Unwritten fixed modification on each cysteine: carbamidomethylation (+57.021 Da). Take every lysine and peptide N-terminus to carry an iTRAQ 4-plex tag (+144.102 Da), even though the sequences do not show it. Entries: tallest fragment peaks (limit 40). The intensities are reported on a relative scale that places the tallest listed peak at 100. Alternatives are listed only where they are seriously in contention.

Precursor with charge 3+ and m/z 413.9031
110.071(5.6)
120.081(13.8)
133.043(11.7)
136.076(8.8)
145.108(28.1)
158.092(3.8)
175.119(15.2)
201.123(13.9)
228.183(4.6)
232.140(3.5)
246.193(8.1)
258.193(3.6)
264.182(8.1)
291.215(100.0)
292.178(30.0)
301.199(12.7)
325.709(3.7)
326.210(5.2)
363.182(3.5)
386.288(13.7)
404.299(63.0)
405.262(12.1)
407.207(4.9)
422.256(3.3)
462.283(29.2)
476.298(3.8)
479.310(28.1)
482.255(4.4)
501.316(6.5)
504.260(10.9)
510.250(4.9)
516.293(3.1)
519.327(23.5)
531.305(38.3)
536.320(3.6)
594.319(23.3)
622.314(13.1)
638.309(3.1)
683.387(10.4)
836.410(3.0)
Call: FLGCVDIK
Assignment confidence: high
Next best: none close
Modified residues: only the fixed ones
Calculated monoisotopic mass: 1238.6937 Da
Mass error: -5.0 ppm
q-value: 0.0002
Observed mass: 1238.687 Da
Annotation: 291.22 y1, 404.30 y2, 292.18 b1, 462.28 b3, 145.11 cleaved tag, 519.33 y3, 594.32 a4, 120.08 Imm-F, 386.29 y2-H2O, 622.31 b4, 405.26 b2, 133.04 Imm-C(cam), 264.18 a1, 501.32 y3-H2O, 836.41 b6

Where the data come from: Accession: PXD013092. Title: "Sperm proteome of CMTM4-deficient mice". Sample species: Mus musculus. The sample: material: sperm; itraq mix: Cmtm4 knockout and wild type. Protease used: trypsin. These spectra were measured on Q Exactive.